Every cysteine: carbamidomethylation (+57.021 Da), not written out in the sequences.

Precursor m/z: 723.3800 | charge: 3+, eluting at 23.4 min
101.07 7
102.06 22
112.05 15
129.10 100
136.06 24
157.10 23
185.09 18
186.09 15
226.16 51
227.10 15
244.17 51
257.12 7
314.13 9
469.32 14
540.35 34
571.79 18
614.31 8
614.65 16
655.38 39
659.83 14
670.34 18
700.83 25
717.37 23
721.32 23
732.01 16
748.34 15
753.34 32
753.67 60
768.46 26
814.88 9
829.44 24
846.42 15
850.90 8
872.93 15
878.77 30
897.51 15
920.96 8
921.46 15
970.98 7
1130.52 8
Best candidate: KVTKNEEPSEEEIDAPKPK (confidence 90%)
Modified residues: none
Chemical formula: C93H154N24O35
Explained intensity: 54%
Backbone bonds with an ion: 9 of 18
Organism: Homo sapiens
Measured neutral mass: 2167.118 Da
Assigned peaks:
* 244.17 = y(2)+
* 469.32 = y(4)+
* 540.35 = y(5)+
* 655.38 = y(6)+
* 768.46 = y(7)+
* 897.51 = y(8)+
* 670.34 = y(12)++
* 970.98 = y(17)++
* 829.44 = b(7)+
* 571.79 = b(10)++
* 700.83 = b(12)++
* 814.88 = b(14)++
* 129.10 = y(1)-H2O+
* 226.16 = y(2)-H2O+
* 717.37 = p-H2O+++
* 314.13 = EPS internal
* 102.06 = E immonium

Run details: The sample derives from Homo sapiens. The sample: strain: K562; material: nuclear fraction; extract: total protein; method: nanoLC-MS/MS Q Exactive Plus, data-dependent. Digestion of the proteins employed trypsin. For these spectra the fragmentation method was HCD.